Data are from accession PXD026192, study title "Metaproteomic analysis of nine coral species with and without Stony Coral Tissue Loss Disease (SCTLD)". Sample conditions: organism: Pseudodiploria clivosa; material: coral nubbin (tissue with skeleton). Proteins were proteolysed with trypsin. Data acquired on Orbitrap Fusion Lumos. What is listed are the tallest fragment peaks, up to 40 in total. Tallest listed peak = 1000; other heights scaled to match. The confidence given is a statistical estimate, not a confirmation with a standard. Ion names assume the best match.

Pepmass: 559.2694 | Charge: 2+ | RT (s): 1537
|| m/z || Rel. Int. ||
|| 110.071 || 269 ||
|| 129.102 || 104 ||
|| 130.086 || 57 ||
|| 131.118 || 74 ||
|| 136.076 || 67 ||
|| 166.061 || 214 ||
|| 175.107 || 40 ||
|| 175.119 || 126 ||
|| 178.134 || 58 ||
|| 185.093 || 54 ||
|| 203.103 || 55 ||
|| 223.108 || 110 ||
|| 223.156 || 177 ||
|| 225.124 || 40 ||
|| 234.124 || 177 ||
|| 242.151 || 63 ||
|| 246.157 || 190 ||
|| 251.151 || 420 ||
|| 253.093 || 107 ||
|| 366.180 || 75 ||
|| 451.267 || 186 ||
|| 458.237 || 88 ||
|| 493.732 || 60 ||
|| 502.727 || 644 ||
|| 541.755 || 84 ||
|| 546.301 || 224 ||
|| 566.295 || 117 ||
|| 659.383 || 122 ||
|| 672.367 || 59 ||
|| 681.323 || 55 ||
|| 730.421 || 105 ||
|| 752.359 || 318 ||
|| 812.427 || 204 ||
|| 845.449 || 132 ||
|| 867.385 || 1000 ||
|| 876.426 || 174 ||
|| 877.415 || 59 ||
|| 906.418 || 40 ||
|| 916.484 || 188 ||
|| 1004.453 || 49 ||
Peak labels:
m/z 110.071: Imm-H
m/z 136.076: Imm-Y
m/z 175.119: y(1)
m/z 223.156: a(2)
m/z 251.151: b(2)
m/z 253.093: internal HD
m/z 366.180: b(3)
m/z 451.267: y(3)
m/z 502.727: y(8)++
m/z 566.295: y(4)
m/z 681.323: y(5)
m/z 752.359: y(6)
m/z 867.385: y(7)
m/z 1004.453: y(8)
Likeliest peptide: LHDADDLYR
Chance of being right: 0.99
Lower-ranked matches: n/a
Molecular formula: C48H72N14O17; Precursor mass error: +3.8 ppm; Matched intensity: 57%; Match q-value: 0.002